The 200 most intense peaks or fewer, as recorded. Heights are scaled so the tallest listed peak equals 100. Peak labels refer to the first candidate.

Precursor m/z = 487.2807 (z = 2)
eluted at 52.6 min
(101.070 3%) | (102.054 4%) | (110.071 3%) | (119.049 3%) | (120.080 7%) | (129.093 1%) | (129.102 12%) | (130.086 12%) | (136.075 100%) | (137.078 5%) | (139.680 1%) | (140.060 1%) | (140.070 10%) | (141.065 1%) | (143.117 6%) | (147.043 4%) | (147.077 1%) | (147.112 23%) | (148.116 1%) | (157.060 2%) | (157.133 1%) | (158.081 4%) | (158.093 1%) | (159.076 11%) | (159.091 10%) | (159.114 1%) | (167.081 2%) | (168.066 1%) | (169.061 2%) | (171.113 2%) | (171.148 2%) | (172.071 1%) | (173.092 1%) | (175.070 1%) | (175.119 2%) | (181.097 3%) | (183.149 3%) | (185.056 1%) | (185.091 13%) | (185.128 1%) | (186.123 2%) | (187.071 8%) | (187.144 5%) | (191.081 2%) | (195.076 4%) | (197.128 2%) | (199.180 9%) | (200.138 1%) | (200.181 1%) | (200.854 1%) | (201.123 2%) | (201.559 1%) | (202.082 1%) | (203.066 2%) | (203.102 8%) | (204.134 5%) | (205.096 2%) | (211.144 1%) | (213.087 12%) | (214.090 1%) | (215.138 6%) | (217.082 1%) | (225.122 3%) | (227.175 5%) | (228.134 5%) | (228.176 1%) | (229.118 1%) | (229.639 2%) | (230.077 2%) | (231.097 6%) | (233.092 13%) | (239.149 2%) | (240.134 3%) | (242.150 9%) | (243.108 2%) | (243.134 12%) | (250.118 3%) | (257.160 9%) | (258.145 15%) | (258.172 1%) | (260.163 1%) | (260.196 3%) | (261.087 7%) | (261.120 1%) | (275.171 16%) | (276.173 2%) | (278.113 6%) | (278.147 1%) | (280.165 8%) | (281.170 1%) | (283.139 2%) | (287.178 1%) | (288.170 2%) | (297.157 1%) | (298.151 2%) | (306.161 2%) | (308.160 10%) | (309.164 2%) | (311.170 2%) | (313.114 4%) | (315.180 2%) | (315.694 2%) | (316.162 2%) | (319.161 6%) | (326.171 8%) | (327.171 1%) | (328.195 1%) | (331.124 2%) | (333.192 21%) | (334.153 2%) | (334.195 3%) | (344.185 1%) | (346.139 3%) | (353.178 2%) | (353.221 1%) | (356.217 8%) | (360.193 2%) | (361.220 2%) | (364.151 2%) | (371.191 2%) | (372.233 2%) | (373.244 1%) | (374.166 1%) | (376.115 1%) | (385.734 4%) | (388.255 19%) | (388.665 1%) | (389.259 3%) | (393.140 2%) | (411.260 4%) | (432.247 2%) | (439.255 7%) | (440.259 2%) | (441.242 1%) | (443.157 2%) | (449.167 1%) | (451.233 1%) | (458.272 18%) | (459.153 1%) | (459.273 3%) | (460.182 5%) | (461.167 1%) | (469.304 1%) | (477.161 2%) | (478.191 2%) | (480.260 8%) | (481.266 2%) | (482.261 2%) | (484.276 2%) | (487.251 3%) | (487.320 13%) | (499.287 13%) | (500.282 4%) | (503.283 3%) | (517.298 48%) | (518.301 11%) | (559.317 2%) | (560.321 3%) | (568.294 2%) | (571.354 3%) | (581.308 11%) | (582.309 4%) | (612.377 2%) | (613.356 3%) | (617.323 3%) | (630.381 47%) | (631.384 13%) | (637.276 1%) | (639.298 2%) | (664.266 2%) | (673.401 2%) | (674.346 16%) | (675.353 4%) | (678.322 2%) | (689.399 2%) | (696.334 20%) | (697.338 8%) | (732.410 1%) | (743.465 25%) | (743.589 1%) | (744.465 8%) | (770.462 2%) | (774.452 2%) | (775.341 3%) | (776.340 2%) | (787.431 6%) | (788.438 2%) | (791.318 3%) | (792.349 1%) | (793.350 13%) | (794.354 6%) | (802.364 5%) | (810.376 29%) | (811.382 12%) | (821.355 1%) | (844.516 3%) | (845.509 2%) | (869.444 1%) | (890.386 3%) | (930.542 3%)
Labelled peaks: 147.11 [y1], 275.17 [y2], 388.26 [y3], 517.30 [y4], 630.38 [y5], 315.69 [y5^2], 743.47 [y6], 372.23 [y6^2], 844.52 [y7], 231.10 [b2], 344.19 [b3], 129.10 [y1-H2O], 130.09 [y1-NH3], 257.16 [y2-H2O], 258.15 [y2-NH3], 499.29 [y4-H2O], 612.38 [y5-H2O], 613.36 [y5-NH3], 213.09 [b2-H2O], 326.17 [b3-H2O], 439.26 [b4-H2O], 568.29 [b5-H2O], 102.05 [a1], 203.10 [a2], 356.22 [internal-LLE], 371.19 [internal-EIQ], 469.30 [internal-LLEI], 484.28 [internal-LEIQ], 101.07 [Imm-Q], 148.12 [y1 isotope], 214.09 [b2-H2O isotope], 276.17 [y2 isotope], 327.17 [b3-H2O isotope], 389.26 [y3 isotope], 440.26 [b4-H2O isotope], 518.30 [y4 isotope], 631.38 [y5 isotope], 744.47 [y6 isotope]
Candidates, best first:
* ETLLEIQK (prob. 0.99)
Modifications: none; Mass error: -2.4 ppm; Share of listed intensity explained: 34%; Backbone bonds with an ion: 7 of 7; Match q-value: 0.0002; Taxon: Homo sapiens

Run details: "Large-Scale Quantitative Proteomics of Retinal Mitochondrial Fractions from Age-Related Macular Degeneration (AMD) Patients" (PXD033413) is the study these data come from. Source organism: Homo sapiens. Recorded for this sample: material: retinal pigment epithelium, organelle-enriched fraction; clinical group: early AMD (Minnesota Grading System stage 2). enzyme=trypsin. Mass spectrometer: Orbitrap Fusion Lumos.